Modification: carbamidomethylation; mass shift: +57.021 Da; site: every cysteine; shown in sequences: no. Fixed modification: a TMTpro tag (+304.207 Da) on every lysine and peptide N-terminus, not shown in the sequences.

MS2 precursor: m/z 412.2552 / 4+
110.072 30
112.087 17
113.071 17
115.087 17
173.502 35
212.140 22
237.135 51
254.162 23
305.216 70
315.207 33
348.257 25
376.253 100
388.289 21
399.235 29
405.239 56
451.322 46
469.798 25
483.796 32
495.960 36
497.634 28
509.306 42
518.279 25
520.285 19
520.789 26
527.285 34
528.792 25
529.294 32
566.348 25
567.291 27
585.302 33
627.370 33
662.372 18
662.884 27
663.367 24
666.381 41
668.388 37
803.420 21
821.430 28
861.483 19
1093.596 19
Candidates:
1. APRPTRPDK, very high
Mods: only the fixed ones
Bond coverage: 4 of 8
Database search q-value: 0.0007
Source protein: Large ribosomal subunit protein eL15 (Rpl15, Q9CZM2)
Residues: 39-47
Residues whose order the peaks leave open: P2-R3, P4-P7
Labelled peaks:
110.072 30 ?
112.087 17 immonium R-NH3
113.071 17 ?
115.087 17 ?
173.502 35 ?
212.140 22 ?
237.135 51 ?
254.162 23 ?
305.216 70 intact tag
315.207 33 b3++
348.257 25 a1+
376.253 100 b1+
388.289 21 ?
399.235 29 b8+++
405.239 56 ?
451.322 46 y1+
469.798 25 ?
483.796 32 b6-NH3++
495.960 36 ?
497.634 28 ?
509.306 42 y6++
518.279 25 ?
520.285 19 ?
520.789 26 ?
527.285 34 ?
528.792 25 ?
529.294 32 ?
566.348 25 y2+
567.291 27 internal-PTRPD
585.302 33 ?
627.370 33 y8-NH3++
662.372 18 ?
662.884 27 ?
663.367 24 ?
666.381 41 ?
668.388 37 ?
803.420 21 ?
821.430 28 ?
861.483 19 ?
1093.596 19 ?

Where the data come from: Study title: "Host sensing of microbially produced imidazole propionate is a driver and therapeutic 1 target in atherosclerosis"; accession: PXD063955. Sample source (organism): Mus musculus. The peptides result from digestion with trypsin. Spectra were recorded on Orbitrap Fusion using HCD fragmentation.